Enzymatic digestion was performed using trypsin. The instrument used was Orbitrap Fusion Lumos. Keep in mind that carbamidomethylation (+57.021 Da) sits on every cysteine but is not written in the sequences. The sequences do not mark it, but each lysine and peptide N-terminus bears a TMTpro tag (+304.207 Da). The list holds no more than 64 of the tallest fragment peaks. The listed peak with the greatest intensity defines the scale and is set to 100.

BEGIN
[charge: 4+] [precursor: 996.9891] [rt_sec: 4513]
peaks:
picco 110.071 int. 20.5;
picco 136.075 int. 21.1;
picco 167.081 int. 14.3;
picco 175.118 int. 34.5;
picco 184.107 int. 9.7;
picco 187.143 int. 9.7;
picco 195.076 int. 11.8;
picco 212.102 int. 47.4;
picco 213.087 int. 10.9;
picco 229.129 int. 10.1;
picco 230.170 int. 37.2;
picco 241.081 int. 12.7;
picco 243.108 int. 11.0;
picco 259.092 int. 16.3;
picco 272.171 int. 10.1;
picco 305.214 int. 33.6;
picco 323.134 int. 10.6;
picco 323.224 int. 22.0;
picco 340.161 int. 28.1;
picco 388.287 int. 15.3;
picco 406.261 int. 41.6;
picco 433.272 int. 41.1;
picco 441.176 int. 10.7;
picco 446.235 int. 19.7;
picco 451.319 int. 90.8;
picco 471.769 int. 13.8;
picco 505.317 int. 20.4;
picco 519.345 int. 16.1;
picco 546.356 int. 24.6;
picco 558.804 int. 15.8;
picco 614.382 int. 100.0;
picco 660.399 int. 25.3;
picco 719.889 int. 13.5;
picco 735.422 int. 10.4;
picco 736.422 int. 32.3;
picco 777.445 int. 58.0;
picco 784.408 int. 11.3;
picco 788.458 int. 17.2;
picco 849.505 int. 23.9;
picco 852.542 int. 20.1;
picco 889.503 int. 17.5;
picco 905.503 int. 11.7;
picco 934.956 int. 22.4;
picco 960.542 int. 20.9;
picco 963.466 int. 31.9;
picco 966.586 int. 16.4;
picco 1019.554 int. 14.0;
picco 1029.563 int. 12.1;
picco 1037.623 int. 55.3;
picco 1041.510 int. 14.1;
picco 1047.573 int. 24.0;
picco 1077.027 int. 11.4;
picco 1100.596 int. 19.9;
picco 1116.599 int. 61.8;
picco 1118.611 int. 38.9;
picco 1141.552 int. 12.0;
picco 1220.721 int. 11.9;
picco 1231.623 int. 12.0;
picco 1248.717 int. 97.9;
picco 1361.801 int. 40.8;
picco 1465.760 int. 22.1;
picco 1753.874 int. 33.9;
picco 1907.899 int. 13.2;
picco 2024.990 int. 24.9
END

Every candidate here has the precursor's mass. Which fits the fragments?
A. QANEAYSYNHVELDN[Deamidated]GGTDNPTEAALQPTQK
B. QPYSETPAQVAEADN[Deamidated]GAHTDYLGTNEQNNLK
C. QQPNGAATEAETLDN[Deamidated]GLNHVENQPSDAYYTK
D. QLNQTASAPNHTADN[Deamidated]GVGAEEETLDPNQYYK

D: QLNQTASAPNHTADN[Deamidated]GVGAEEETLDPNQYYK.

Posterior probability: 0.95
Fragment assignments:
110.071	immonium H
136.075	immonium Y
184.107	internal PN-CO
212.102	internal PN
213.087	internal DP
241.081	internal EE-H2O
243.108	internal NQ
259.092	internal EE
305.214	tag ion
340.161	internal PNQ
433.272	b1
451.319	y1
546.356	b2
558.804	y6²⁺
614.382	y2
660.399	b3
777.445	y3
784.408	b12²⁺
788.458	b4
889.503	b5
905.503	y4
934.956	b15²⁺
960.542	b6
963.466	b16²⁺
1019.554	y5
1029.563	b7-H2O
1041.510	b18²⁺
1047.573	b7
1077.027	b19²⁺
1100.596	b8-H2O
1116.599	y6
1118.611	b8
1141.552	b20²⁺
1231.623	y7
1753.874	b14
1907.899	b16-H2O
2024.990	b17